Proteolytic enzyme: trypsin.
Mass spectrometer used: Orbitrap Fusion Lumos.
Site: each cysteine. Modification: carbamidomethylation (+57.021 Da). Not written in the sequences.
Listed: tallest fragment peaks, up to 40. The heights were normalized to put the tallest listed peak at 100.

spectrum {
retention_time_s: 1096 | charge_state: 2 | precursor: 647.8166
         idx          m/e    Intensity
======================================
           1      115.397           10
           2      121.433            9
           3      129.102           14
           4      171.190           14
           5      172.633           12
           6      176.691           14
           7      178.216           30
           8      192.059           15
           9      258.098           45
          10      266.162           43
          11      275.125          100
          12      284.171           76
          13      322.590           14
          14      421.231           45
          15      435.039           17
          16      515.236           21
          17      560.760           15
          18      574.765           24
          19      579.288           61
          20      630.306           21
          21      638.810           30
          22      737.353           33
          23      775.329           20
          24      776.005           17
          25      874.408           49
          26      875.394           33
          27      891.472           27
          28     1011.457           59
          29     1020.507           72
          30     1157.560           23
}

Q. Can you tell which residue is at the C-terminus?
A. Lysine, i.e. K.

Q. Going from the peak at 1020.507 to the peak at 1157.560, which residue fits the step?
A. Taking the difference yields 137.053, in agreement with histidine (H), residue mass 137.059.

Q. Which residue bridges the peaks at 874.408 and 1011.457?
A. The interval measures 137.049 and matches histidine (H), residue mass 137.059.

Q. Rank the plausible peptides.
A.
1. HHEEEIVHHK: 99%

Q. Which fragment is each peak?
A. [(129.102, "y1-H2O"), (266.162, "y2-H2O"), (275.125, "b2"), (284.171, "y2"), (421.231, "y3"), (574.765, "b9 2+"), (579.288, "y9 2+"), (638.810, "precursor-H2O 2+"), (775.329, "b6"), (874.408, "b7"), (891.472, "y7"), (1011.457, "b8"), (1020.507, "y8"), (1157.560, "y9")]

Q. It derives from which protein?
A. ATPase inhibitor, mitochondrial (ATP5IF1, Q9UII2), residues 73 to 82.